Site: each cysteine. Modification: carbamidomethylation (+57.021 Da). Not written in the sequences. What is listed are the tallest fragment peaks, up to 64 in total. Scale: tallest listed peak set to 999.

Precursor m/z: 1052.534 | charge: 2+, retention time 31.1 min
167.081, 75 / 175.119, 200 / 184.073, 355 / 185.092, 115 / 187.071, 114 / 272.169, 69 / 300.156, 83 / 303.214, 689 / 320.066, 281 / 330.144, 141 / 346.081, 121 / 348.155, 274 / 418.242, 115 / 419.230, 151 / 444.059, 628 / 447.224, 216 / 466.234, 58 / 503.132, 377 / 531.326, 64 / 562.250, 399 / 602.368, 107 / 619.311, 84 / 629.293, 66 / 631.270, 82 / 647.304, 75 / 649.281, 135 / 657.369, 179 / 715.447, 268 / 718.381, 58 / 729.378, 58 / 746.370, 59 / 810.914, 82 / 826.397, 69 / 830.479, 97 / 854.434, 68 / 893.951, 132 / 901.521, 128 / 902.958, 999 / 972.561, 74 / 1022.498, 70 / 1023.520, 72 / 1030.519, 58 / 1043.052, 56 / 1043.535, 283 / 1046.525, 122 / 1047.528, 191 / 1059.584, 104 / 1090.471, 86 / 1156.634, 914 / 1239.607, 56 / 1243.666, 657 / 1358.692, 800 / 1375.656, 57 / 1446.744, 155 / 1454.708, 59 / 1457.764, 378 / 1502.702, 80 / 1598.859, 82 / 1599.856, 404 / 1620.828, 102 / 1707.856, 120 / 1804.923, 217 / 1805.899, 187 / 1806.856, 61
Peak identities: 175.119 (y1); 303.214 (y2); 418.242 (y3); 531.326 (y4); 602.368 (y5); 715.447 (y6); 830.479 (y7); 901.521 (y8); 1059.584 (y10); 1156.634 (y11); 1243.666 (y12); 1358.692 (y13); 1457.764 (y14); 729.378 (y14^2+); 1620.828 (y15); 810.914 (y15^2+); 1707.856 (y16); 854.434 (y16^2+); 1804.923 (y17); 902.958 (y17^2+); 187.071 (b2); 300.156 (b3); 647.304 (b6); 746.370 (b7); 1502.702 (b15); 893.951 (y17-H2O^2+); 466.234 (b5-H2O); 629.293 (b6-H2O); 619.311 (a6); 718.381 (a7); 1043.535 (p-H2O^2+); 167.081 (int(PS-H2O)); 185.092 (int(PS)); 330.144 (int(PSY-H2O)); 348.155 (int(PSY)); 447.224 (int(PSYV)); 562.250 (int(PSYVD)); 649.281 (int(PSYVDS))
Candidates:
- EGIPSYVDSPSAADLAIDKR - almost certain, 99%
Modified residues: none
Molecular formula: C91H146N24O33
Calculated monoisotopic mass: 2103.0484 Da
Intensity explained: 68%
Backbone bonds with an ion: 17 of 19
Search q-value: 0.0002
Neutral mass: 2103.053 Da

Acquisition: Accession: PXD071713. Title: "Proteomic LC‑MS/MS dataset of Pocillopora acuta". Sample from Pocillopora acuta. The sample: material: whole larvae (pool of 10); time: planula larva. Digestion enzyme: trypsin. The mass spectrometer used was Q Exactive HF, with HCD as the fragmentation method.